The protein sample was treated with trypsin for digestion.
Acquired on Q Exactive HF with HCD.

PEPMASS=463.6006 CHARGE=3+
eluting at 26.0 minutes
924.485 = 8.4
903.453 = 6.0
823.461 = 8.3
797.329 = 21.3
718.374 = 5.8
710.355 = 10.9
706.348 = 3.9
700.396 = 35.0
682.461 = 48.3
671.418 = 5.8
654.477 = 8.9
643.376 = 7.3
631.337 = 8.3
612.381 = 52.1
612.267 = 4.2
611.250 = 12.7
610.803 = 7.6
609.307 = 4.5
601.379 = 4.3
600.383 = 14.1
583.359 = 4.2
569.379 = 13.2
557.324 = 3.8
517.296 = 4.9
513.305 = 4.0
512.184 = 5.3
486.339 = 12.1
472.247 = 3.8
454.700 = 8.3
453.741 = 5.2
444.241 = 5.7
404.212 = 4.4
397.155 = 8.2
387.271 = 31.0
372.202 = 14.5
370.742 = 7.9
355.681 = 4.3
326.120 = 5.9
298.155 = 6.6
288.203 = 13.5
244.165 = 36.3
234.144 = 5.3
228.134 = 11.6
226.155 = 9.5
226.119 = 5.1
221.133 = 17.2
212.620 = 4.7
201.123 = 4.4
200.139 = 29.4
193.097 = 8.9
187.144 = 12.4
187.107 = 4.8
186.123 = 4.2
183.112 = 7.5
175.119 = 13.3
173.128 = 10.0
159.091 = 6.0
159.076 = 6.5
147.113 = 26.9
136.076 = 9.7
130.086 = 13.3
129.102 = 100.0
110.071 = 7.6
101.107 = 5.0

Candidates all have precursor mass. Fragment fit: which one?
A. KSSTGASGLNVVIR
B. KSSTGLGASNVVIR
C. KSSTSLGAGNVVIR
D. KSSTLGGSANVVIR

The answer is D, KSSTLGGSANVVIR. b and y ions matched to peaks: 7 for A, 8 for B, 7 for C and 11 for D.

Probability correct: 0.99
Ion assignments: 101.11 = a1; 175.12 = y1; 288.20 = y2; 387.27 = y3; 404.21 = b4; 486.34 = y4; 517.30 = b5; 583.36 = y5-NH3; 600.38 = y5; 631.34 = b7; 671.42 = y6; 718.37 = b8; 903.45 = b10